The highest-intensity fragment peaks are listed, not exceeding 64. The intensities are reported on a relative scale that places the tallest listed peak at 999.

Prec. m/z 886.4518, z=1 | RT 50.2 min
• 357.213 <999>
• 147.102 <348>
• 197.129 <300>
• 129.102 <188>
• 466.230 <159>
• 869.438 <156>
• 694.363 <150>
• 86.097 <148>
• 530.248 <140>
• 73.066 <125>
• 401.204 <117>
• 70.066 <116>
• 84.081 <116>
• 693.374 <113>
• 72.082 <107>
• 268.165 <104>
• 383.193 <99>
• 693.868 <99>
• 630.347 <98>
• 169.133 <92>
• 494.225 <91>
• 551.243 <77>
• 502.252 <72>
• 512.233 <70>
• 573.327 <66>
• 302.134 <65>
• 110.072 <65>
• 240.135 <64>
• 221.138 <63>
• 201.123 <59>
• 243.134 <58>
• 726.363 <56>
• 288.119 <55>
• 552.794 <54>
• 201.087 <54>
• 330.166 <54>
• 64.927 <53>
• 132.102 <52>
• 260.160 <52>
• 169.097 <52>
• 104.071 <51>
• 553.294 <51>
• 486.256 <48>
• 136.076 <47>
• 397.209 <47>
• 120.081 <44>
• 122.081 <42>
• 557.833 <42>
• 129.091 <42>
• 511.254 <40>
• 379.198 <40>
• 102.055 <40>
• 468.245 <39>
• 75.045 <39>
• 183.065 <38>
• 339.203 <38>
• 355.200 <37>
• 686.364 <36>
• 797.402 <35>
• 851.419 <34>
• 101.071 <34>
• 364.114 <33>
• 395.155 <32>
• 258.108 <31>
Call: SELAEVPAA (moderate, 65%) / SELAEPVAA (very weak, 35%)
These differ by one swap of neighbours.
Precursor neutral mass: 885.445 Da
Peak assignments for the first candidate:
imm. P	70.07
imm. V	72.08
imm. L/I	86.10
imm. E	102.06
y3-H2O	240.14
int VPA	268.17
b3	330.17
y4-H2O	339.20
y4	357.21
b4-H2O	383.19
int AEVP	397.21
b4	401.20
y5-H2O	468.25
y5	486.26
a5	502.25
b5-H2O	512.23
b5	530.25
b7	726.36
b8	797.40

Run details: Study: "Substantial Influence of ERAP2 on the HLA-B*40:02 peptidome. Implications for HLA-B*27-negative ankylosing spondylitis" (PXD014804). Sample source (organism): Homo sapiens. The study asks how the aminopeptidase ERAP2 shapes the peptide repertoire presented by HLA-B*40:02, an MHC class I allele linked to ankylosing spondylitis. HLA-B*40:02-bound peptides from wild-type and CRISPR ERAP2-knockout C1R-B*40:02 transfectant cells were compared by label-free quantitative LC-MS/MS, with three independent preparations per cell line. Recorded for this sample: strain: HMy2.C1R transfected with HLA-B*40:02; material: B lymphoblastoid cells; extract: HLA class I-bound peptides (W6/32 immunoaffinity, acid elution). The peptides were measured without protease digestion. The measurements used Q Exactive as the mass spectrometer and HCD for fragmentation.